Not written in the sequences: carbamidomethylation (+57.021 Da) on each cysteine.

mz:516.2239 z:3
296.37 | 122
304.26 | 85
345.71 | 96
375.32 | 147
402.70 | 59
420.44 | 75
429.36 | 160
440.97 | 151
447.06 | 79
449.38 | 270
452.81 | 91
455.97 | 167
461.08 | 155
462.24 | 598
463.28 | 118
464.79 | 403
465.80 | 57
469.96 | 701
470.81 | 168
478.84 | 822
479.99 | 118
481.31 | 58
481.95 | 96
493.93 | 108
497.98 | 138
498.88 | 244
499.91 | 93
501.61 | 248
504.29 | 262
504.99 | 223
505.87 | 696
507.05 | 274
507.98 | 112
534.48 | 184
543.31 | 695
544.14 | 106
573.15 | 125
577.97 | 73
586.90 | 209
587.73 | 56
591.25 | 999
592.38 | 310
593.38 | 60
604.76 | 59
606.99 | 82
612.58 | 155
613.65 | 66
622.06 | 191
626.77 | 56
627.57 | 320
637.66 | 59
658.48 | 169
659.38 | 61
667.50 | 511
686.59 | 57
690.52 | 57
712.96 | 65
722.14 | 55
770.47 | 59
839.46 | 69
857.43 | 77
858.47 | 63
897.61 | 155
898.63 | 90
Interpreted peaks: {"296.37": "y5++", "304.26": "y2", "345.71": "y6++", "375.32": "y3", "429.36": "b8++", "462.24": "y4", "463.28": "y4 isotope", "469.96": "b9-H2O++", "478.84": "b9++", "543.31": "b10++", "586.90": "b11++", "591.25": "y5", "592.38": "y5 isotope", "667.50": "y12++", "690.52": "y6", "770.47": "b7", "857.43": "b8"}
Possible identities:
  NVCHGSDSVESAER, probability 99%
Modified residues: only the fixed ones
Formula: C59H95N21O26S
Intensity explained: 46%
Backbone bonds with an ion: 7 of 13
Protein's organism: Leishmania infantum
Measured neutral mass: 1545.650 Da
Residues whose order the peaks leave open: N1-V2, C3-D7, E13-R14

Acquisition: Sample organism: Leishmania infantum. Affinity purification–mass spectrometry was used to define the interactomes of the Cullin-1-RING ligase components SKP1 and CUL1 in Leishmania infantum promastigotes. Lines expressing endogenously tagged 3xmyc-mCherry::SKP1 or 3xmyc-mCherry::CUL1 (three replicates each) were immunoprecipitated with anti-myc beads and compared to the untagged parental Cas9 T7 line (two replicates) as a negative control. The sample: material: promastigote cells; genotype: 3xmyc-mCherry::SKP1 tagged; treatment: anti-myc pull-down, bait SKP1; extract: anti-myc immunoprecipitate, on-bead tryptic digest. Protease used: trypsin. The instrument was LTQ Orbitrap Velos, and the fragmentation method was CID. Low-resolution MS/MS; allow 0.5 m/z on fragment masses.